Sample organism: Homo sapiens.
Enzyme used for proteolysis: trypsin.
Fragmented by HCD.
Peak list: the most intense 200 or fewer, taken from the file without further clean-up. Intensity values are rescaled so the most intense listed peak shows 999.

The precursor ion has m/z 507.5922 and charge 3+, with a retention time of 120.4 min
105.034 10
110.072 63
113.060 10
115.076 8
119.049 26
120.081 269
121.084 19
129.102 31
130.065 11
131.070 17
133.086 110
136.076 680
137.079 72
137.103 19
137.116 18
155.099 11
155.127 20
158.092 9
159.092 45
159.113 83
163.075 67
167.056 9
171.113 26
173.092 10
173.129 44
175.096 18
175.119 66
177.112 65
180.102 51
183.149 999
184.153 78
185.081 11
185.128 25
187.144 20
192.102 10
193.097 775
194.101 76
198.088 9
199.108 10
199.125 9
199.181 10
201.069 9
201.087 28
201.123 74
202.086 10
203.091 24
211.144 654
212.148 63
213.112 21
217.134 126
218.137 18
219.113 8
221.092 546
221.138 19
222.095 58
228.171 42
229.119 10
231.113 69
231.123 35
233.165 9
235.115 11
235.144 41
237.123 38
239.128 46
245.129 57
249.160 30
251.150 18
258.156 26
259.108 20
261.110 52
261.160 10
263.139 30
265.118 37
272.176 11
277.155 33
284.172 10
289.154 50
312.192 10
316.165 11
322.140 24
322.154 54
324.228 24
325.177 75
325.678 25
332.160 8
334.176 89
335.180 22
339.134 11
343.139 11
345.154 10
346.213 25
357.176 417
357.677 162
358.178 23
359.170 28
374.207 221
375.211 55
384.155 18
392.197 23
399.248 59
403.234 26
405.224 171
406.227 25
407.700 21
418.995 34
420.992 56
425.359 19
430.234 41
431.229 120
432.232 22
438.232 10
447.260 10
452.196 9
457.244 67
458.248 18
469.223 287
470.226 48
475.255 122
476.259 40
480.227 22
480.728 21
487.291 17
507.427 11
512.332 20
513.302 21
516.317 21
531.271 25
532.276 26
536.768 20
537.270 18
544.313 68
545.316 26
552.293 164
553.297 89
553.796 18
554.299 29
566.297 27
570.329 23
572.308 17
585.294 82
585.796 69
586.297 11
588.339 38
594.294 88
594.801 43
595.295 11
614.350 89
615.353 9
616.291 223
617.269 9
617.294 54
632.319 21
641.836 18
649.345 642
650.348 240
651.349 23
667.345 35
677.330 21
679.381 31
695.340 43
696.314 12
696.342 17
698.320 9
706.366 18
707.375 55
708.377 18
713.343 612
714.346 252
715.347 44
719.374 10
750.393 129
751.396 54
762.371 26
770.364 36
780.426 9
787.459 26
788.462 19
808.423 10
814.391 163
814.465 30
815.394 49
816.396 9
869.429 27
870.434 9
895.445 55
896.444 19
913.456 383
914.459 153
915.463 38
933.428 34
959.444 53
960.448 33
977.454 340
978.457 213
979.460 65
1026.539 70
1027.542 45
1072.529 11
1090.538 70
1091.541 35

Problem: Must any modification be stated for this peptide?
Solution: Yes; oxidation on M11.

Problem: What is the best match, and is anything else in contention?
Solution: GYIPIYTPFFM[+15.9949]R
ID confidence: 99%

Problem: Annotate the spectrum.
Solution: internal-IP-CO at 183.15; a2 at 193.10; imm. Y at 136.08; internal-IP at 211.14; y5-CH4SO at 649.35; y5 at 713.34; b2 at 221.09; y5^2+ at 357.18; y7-CH4SO at 913.46; y7 at 977.45; y3 at 469.22; imm. F at 120.08; y5 13C at 714.35; y5-CH4SO 13C at 650.35; y4 at 616.29; internal-YIP at 374.21; y7 13C at 978.46; y3-CH4SO at 405.22; y4-CH4SO at 552.29; y6 at 814.39; y5^2+ 13C at 357.68; y7-CH4SO 13C at 914.46; y6-CH4SO at 750.39; internal-PF-CO at 217.13; internal-PIYT at 475.26; b4 at 431.23; b3 at 334.18; y4-CH4SO 13C at 553.30; y9^2+ at 594.29; y9-H2O^2+ at 585.29; internal-IP-CO 13C at 184.15; a2 13C at 194.10; y5-CH4SO^2+ at 325.18; imm. Y 13C at 137.08; y8-CH4SO at 1026.54; y8 at 1090.54; y9-H2O^2+ 13C at 585.80; b5 at 544.31; y1 at 175.12; y7 13C2 at 979.46; internal-IP 13C at 212.15; b2 13C at 222.10; internal-PF at 245.13; b6 at 707.38; internal-YIP 13C at 375.21; y2 at 322.15; y4 13C at 617.29; y6-CH4SO 13C at 751.40; y7-H2O at 959.44; y6 13C at 815.39; y3 13C at 470.23; y8-CH4SO 13C at 1027.54; y5 13C2 at 715.35; y9^2+ 13C at 594.80; internal-PIYT 13C at 476.26; internal-YT-CO at 237.12; y7-CH4SO 13C2 at 915.46; internal-YT at 265.12; y8 13C at 1091.54; internal-YI at 277.16; y7-H2O 13C at 960.45; a6 at 679.38; internal-YI-CO at 249.16; y4-CH4SO 13C2 at 554.30; y2-CH4SO at 258.16; b5 13C at 545.32; a4 at 403.23; internal-TP-CO at 171.11; y5-CH4SO^2+ 13C at 325.68; y3-CH4SO 13C at 406.23; internal-IPI at 324.23; internal-PFF at 392.20; y5^2+ 13C2 at 358.18; y5-CH4SO 13C2 at 651.35; b4 13C at 432.23; y7-H2O^2+ at 480.23; b3 13C at 335.18; y6^2+ at 407.70; a5 at 516.32; y7-H2O^2+ 13C at 480.73; y8-H2O^2+ at 536.77; imm. F 13C at 121.08; y10-H2O^2+ at 641.84; y8-H2O^2+ 13C at 537.27; internal-PF-CO 13C at 218.14; b6 13C at 708.38; internal-YIPI at 487.29; internal-PIYTP at 572.31; y5-NH3 at 696.31; y8-H2O at 1072.53; y9-H2O^2+ 13C2 at 586.30; y3^2+ at 235.12; b3-H2O at 316.17; internal-PIYTPF at 719.37; internal-TP at 199.11; b7 at 808.42; y3-NH3 at 452.20; a7 at 780.43; y1-NH3 at 158.09; y6 13C2 at 816.40

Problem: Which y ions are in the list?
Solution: y1, y2, y3, y4, y5, y6, y7, y8 and y9.

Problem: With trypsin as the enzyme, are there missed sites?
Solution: There are none.

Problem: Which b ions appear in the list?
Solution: b2, b3, b4, b5, b6 and b7.

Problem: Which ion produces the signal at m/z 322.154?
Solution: Identity of m/z 322.154: y2 - the last 2 residues (MR), charge 1+.